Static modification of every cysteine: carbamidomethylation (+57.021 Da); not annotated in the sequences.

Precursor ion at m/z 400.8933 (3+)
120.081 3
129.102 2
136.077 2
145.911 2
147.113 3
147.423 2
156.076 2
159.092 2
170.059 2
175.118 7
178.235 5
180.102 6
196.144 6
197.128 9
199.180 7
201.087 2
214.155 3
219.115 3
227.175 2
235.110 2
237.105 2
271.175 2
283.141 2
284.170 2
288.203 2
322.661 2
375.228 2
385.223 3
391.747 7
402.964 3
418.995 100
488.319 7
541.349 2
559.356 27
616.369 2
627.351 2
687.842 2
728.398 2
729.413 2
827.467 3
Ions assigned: 199.180 a2+, 385.223 y3+, 827.467 y7+, 147.113 y1+, 627.351 y5+, 728.398 y6+, 129.102 y1-H2O+, 284.170 y2+, 227.175 b2+
Potential peptides: {"LLM(+15.99)VTEITHK": "90%"}
Formula: C53H93N13O16S
Monoisotopic mass: 1199.6584 Da
Bond coverage: 7 of 9
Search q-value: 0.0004
Observed mass: 1199.658 Da
Residues whose order the peaks leave open: E6-I7

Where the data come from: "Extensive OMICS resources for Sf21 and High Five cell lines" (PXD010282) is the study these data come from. Species in the dataset: Spodoptera frugiperda and Trichoplusia ni. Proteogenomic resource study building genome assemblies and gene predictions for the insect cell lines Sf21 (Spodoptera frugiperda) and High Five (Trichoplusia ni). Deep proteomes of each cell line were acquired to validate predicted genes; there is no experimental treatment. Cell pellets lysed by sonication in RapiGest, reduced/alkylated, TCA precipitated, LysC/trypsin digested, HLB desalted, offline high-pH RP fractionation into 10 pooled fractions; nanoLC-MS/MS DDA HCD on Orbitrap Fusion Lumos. The sample: strain: High Five; material: cells; extract: tryptic peptides, high pH reversed-phase prefractionated; method: MaxQuant Andromeda peak list, HCD FTMS. For digestion, trypsin was used. Processing: isotope clusters collapsed and converted to charge 1; other peaks left as measured.